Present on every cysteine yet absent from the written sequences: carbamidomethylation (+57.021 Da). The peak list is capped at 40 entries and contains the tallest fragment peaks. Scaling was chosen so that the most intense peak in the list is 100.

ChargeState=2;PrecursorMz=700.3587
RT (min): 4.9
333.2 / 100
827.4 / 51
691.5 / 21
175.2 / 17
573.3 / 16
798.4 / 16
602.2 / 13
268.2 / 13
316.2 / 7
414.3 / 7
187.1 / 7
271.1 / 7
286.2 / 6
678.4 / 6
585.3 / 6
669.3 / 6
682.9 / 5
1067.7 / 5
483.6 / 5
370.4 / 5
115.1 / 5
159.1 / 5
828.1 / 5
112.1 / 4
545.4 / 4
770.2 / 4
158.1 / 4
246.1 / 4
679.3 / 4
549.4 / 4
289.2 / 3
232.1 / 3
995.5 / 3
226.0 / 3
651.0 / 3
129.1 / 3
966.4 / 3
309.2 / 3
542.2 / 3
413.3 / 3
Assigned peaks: 175.2: y1; 232.1: y2; 333.2: y3; 602.2: y6; 827.4: y8; 414.3: y8++; 651.0: y12++; 187.1: b2; 286.2: b3; 573.3: b5; 798.4: b7; 1067.7: b10; 158.1: y1-NH3; 316.2: y3-NH3; 585.3: y6-NH3; 966.4: y9-NH3; 268.2: b3-H2O; 159.1: a2; 545.4: a5; 691.5: parent-H2O++
Candidates, best first: {"VSVMRPQPGDTGR": 0.99}
Mods: none
Theoretical neutral mass: 1398.7038 Da
Error: -0.7 ppm
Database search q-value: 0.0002
Neutral mass: 1398.703 Da

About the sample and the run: The peptides result from digestion with trypsin. Mass spectrometer: Orbitrap Fusion Lumos. Fragment m/z values are accurate only to about 0.5.